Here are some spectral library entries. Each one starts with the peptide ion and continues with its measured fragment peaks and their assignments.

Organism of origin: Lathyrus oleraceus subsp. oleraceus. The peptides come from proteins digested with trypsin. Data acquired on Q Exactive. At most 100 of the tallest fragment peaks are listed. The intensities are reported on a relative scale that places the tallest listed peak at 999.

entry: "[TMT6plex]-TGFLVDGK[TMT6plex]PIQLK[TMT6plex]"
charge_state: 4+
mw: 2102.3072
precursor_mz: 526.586
productMz: [535.308,230.170,253.249,255.255,648.392,507.313,257.261,376.275,489.360,1276.766,388.239,530.314,1248.771,617.419,183.149,259.267,1356.861,827.555,415.286,600.392,1241.839,620.396,1257.757,502.319,862.489,120.081,211.144,339.203,936.535,331.218,599.409,387.291,1455.928,747.457,173.150,313.243,719.463,197.129,730.510,186.153,1339.833,1199.734,303.223,248.180,1202.744,1086.713,188.160,386.261,457.325,215.103,512.305,740.450,1121.648,712.456,1184.811,175.119,242.150,615.884,110.071,331.254,330.270,351.312,344.213,136.076,427.302,1084.708,810.531,729.956,534.308,370.229,611.372,287.191,678.431,359.212,175.156,489.302,647.387,185.165,868.508,196.144,375.274,1094.663,597.429,506.249,228.171,731.499,612.909,627.368,583.376,604.404,919.514,672.439,683.390,981.595,529.311,690.371,187.108,747.395,247.196,622.416]
RelativeIntensity: [999,828,679,626,620,470,437,419,361,317,314,291,266,263,234,216,215,194,186,172,165,138,129,116,91,88,79,79,74,70,67,55,50,50,45,42,36,34,34,34,34,32,32,31,29,29,29,29,28,27,24,22,21,20,20,19,19,19,19,18,18,18,17,17,17,17,16,16,16,15,15,15,15,15,15,15,14,14,14,14,14,13,13,13,13,13,12,12,12,12,12,12,12,12,11,11,11,11,11,11]
assignment: ["b3+","whole tag",null,null,"b4+","a3+",null,"y1+","y2+","b8+","b2+","internal DGK[TMT6plex]","a8+","y3+","internal PI-CO",null,"y8+","y5+","internal GK[TMT6plex]","y3-NH3+","y7+","a4+",null,null,"b6+","F immonium","internal PI","internal PIQ",null,"b1+","y3-H2O+","internal GK[TMT6plex]-CO","y9+","b5+",null,null,"y9-H2O++",null,"y4+",null,"y8-NH3+",null,"a1+",null,null,null,null,null,null,"internal VD",null,null,null,null,"y6+",null,"internal IQ",null,null,null,null,null,null,null,null,null,"y5-NH3+",null,null,"b2-H2O+",null,null,null,null,null,null,null,null,null,null,null,null,null,null,null,null,"y7-NH3++","internal DGK[TMT6plex]P",null,null,"b7+",null,null,null,null,null,"internal VD-CO",null,null,null]
Assignment confidence: 0.99

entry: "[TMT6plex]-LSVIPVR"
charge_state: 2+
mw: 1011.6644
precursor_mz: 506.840
productMz: [529.354,1012.672,230.170,253.242,857.551,253.254,255.248,175.119,642.438,430.286,354.213,255.261,257.255,376.275,501.360,257.268,261.269,371.240,670.425,169.133,523.343,855.543,343.254,120.081,539.339,197.128,315.259,511.344,257.160,783.509,195.076,136.076,652.423,158.092,614.442,342.145,636.429,116.071,186.153,255.112,300.134,316.129,402.291,311.207,583.393,651.236,173.150,854.545,212.103,435.265,840.532,282.181,271.108,839.542,356.227,110.071,346.243,214.155,551.328,412.276,233.128,415.281,217.133,358.139,112.087,484.325,467.297,283.108,157.108,115.087,459.328,499.345,423.655,325.119,892.673,248.181,227.118,255.145,357.224,275.171,233.165,188.160,274.189,187.108,860.724,739.494,184.108,211.144,254.128,641.431,762.140,379.761,652.784,347.240,375.235,429.307,368.256,300.191,329.231,284.172]
RelativeIntensity: [999,985,876,844,838,810,783,782,748,670,580,418,381,357,348,347,289,280,255,255,253,251,220,200,188,159,158,140,131,127,103,103,98,95,86,86,86,84,83,82,80,72,69,68,65,63,62,60,56,56,56,52,52,51,50,50,50,49,49,47,47,46,45,43,40,40,37,37,36,35,35,35,35,35,35,34,34,34,34,33,33,31,31,31,30,30,28,27,27,27,26,26,26,25,24,23,23,21,21,21]
assignment: ["b3+","precursor+","whole tag",null,null,null,null,"y1+","b4+","b2+","y3-NH3+",null,null,null,"a3+",null,null,"y3+","y6+",null,null,null,"b1+",null,null,null,"a1+","b3-H2O+","y2-NH3+",null,null,null,null,"y1-NH3+","a4+",null,null,null,null,null,null,null,"a2+",null,"y5+",null,null,null,null,null,null,"internal SVI-H2O",null,null,null,null,null,null,null,"b2-H2O+",null,null,null,null,"R-NH3 immonium","y4+","y4-NH3+",null,"y1-H2O+",null,null,null,null,null,null,null,null,null,null,null,null,null,"y2+",null,null,"b5+",null,null,null,null,null,null,null,null,null,null,null,"internal SVI",null,null]
Assignment confidence: 0.99

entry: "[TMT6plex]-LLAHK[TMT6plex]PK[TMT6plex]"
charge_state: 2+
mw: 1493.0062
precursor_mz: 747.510
productMz: [253.246,255.251,230.170,257.258,473.329,1494.013,343.254,259.265,664.435,527.375,989.639,315.259,1339.889,1337.894,456.338,636.439,681.457,455.318,484.327,428.343,1176.777,954.908,523.008,529.515,386.260,376.276,594.058,541.583,694.187,248.181,494.321,484.426,368.288,396.797,350.097,219.866,186.937,173.149,209.475,115.523,110.072,110.028]
RelativeIntensity: [999,904,889,598,540,510,332,326,222,219,152,149,142,142,120,112,102,100,97,96,95,94,79,75,75,74,73,72,70,68,65,62,59,54,51,49,45,42,40,39,35,31]
assignment: [null,null,"whole tag",null,"y2+","precursor+","b1+",null,"b4+","b3+",null,"a1+",null,null,"b2+","a4+",null,"y2-H2O+","y4++","a2+",null,null,null,null,null,"y1+",null,null,null,null,null,null,null,null,null,null,null,null,null,null,"H immonium",null]
Assignment confidence: 0.98